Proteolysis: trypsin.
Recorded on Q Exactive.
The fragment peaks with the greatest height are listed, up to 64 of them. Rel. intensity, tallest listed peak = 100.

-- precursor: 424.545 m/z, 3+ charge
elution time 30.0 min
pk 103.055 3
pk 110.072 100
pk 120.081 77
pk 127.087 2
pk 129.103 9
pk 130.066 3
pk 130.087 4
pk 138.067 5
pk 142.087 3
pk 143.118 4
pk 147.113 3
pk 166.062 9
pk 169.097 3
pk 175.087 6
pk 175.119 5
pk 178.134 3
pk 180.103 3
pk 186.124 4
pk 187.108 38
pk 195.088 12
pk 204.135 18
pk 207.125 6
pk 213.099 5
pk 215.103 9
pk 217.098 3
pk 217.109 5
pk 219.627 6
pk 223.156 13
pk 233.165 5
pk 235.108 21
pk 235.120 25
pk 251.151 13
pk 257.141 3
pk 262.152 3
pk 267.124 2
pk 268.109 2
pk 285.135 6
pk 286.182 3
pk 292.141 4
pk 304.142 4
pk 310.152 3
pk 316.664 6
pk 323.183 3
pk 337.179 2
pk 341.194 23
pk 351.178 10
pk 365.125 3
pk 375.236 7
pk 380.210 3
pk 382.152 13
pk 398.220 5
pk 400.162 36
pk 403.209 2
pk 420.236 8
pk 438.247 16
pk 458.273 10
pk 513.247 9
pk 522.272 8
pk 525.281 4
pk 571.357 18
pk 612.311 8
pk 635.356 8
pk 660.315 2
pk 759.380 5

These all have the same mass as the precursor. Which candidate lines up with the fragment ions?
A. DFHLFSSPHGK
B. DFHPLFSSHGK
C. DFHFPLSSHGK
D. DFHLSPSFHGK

A, namely DFHLFSSPHGK. Matching the b and y ions to the spectrum gives 11 for A, 4 for B, 4 for C and 6 for D.

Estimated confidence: 0.99
Fragment matches:
imm. H 110.072
imm. F 120.081
y1-H2O 129.103
y1-NH3 130.087
y1 147.113
y2-H2O 186.124
y2-NH3 187.108
internal HG 195.088
y2 204.135
internal PH-CO 207.125
y4++ 219.627
internal HL-CO 223.156
a2 235.108
internal PH 235.120
internal HL 251.151
internal FH-CO 257.141
internal FH 285.135
internal PHG 292.141
y3-H2O 323.183
y9+++ 337.179
y3 341.194
b3-H2O 382.152
internal FHL 398.220
b3 400.162
y4-H2O 420.236
y4 438.247
b4 513.247
y5 525.281
y6 612.311
b5 660.315
y7 759.380